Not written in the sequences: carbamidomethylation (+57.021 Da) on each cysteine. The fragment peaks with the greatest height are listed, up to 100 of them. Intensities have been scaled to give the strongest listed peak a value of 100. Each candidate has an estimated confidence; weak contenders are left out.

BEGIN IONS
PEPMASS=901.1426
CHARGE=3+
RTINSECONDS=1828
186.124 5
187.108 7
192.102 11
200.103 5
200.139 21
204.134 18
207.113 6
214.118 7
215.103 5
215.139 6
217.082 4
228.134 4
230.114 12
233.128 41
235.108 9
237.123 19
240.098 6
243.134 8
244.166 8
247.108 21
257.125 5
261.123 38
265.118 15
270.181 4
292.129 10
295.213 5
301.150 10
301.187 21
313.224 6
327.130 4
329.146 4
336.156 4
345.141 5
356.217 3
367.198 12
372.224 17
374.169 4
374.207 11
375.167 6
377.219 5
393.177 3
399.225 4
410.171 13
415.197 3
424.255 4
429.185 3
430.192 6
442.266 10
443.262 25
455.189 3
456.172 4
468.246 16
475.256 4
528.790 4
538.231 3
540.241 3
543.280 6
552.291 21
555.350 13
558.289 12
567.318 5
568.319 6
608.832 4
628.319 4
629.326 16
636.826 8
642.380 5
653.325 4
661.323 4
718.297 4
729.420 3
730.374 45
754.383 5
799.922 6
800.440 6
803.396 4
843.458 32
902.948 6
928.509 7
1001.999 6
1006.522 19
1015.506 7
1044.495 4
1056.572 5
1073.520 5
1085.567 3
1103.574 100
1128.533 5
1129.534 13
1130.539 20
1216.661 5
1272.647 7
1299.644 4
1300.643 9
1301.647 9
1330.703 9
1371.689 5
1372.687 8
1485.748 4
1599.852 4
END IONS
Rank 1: AKIELSSAQQTDVNLPYITADAAGPK [confident]
Modified residues: none
Formula: C118H193N31O41
Monoisotopic mass: 2700.3970 Da
Precursor mass error: +3.3 ppm
Intensity explained: 64%
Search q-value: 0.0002
Protein: Chaperone protein DnaK (dnaK, A0AAW4BBY5)
Precursor neutral mass: 2700.406 Da
Residues whose order the peaks leave open: A1-K2, A8-Q9, T11-D12, P25-K26
Fragment ions: 1103.574 y11; 730.374 y8; 233.128 internal PY-CO; 261.123 internal PY; 843.458 y9; 443.262 y5; 200.139 b2; 301.187 y3; 552.291 y11++; 1006.522 y10; 372.224 y4; 629.326 y7; 555.350 b5; 558.289 y6; 230.114 internal QT; 374.207 internal LPY; 442.266 b4; 1330.703 y13; 244.166 y2; 243.134 internal IE; 636.826 b12++; 214.118 internal VN; 1272.647 b12; 928.509 b9; 187.108 internal DV-CO; 313.224 b3; 799.922 b15++; 543.280 y11-H2O++; 430.192 internal TDVN; 215.139 internal IT; 295.213 b3-H2O; 345.141 internal QTD; 642.380 b6; 200.103 internal AQ; 1056.572 b10; 257.125 internal QQ; 186.124 internal VN-CO; 215.103 internal DV; 1216.661 y12; 329.146 internal DVN; 1485.748 b14; 661.323 internal PYITAD; 217.082 internal TD; 327.130 internal QTD-H2O; 374.169 internal SSAQ; 608.832 y12++; 475.256 internal PYIT; 228.134 internal NL; 424.255 b4-H2O; 528.790 b10++; 356.217 internal IEL; 729.420 b7; 1085.567 y11-H2O

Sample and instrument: Sample organism: Vibrio anguillarum. Cleavage enzyme: trypsin. MS2 spectra: HCD, acquired on Q Exactive.